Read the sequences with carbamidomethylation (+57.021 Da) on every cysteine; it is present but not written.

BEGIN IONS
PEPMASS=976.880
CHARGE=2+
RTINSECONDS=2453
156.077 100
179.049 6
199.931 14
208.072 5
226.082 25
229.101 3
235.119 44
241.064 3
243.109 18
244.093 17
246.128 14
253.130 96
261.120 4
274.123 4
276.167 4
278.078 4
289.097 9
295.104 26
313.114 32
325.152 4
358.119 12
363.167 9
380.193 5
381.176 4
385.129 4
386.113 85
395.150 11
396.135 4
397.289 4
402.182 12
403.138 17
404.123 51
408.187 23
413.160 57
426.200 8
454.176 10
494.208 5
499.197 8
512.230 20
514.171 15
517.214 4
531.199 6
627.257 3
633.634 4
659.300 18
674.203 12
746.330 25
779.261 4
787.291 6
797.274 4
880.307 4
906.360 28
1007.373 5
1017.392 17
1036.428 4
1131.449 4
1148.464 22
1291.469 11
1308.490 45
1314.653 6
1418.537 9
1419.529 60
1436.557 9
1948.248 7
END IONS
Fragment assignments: y1 = 156.08 | y2 = 253.13 | y3 = 413.16 | y4 = 512.23 | y5 = 659.30 | y6 = 746.33 | y7 = 906.36 | y9 = 1148.46 | y10 = 1308.49 | y11 = 1436.56 | b2 = 244.09 | b3 = 404.12 | y2-H2O = 235.12 | y3-H2O = 395.15 | y8-NH3 = 1017.39 | y10-NH3 = 1291.47 | y11-H2O = 1418.54 | y11-NH3 = 1419.53 | b2-H2O = 226.08 | b3-H2O = 386.11 | b4-H2O = 499.20 | b5-H2O = 627.26 | b6-H2O = 787.29 | internal NQ = 243.11 | internal CI-CO = 246.13 | internal CI = 274.12 | internal QC = 289.10 | internal CIQ = 402.18 | internal QCN = 403.14 | internal CSFV = 494.21 | internal QCNQ = 531.20
Candidate: ENCIQCNQCSFVCPH
ID confidence: 0.99
Modifications: only the fixed ones
Molecular formula: C77H117N25O27S4
Bonds covered: 12 of 14
Protein: Pyruvate:ferredoxin (Flavodoxin) oxidoreductase (nifJ, A0AAE6IUL6)
Termini: one end was not made by the enzyme
Residues whose order the peaks leave open: E1-N2, N7-Q8

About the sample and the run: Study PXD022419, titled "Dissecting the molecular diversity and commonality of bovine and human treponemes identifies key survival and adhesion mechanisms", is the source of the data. Conditions of this sample: organism: Treponema phagedenis; material: cell pellet. The enzyme used for digestion was trypsin. The instrument used was Q Exactive.